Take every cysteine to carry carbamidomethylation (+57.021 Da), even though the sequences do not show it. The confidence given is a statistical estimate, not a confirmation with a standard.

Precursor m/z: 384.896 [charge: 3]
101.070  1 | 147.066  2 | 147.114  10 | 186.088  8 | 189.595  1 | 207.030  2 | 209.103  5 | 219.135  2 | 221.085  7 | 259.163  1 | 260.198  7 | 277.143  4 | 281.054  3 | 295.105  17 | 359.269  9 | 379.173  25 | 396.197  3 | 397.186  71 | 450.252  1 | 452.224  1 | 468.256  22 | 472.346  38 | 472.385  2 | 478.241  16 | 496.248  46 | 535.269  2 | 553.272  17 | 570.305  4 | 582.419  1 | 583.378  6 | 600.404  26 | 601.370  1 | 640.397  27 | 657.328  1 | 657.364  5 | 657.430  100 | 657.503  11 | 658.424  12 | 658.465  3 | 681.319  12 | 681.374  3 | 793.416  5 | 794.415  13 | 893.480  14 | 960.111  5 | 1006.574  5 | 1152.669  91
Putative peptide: HASTVGQLVLK (99%)
Modified residues: none
Chemical formula: C51H89N15O15
Intensity explained: 86%
Bonds covered: 8 of 10
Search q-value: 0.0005
Order not fixed by the main ion series: H1-A2, S3-T4
Fragment annotation:
657.430	y6
1152.669	prec
397.186	b4
496.248	b5
472.346	y4
640.397	y6-NH3
600.404	y5
379.173	b4-H2O
468.256	a5
553.272	b6
478.241	b5-H2O
893.480	b9
794.415	b8
681.319	b7
147.114	y1
359.269	y3
186.088	internal GQ
260.198	y2
583.378	y5-NH3
1006.574	b10
209.103	b2
277.143	b6²⁺
535.269	b6-H2O
101.070	immonium Q

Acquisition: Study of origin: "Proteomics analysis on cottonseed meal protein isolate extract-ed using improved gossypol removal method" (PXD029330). Organism(s): Gossypium hirsutum. Experimental condition: material: cottonseed meal protein isolate; treatment: gossypol removal (phosphoric acid in ethanol). Enzymatic digestion was performed using trypsin. Data were collected on TripleTOF 6600.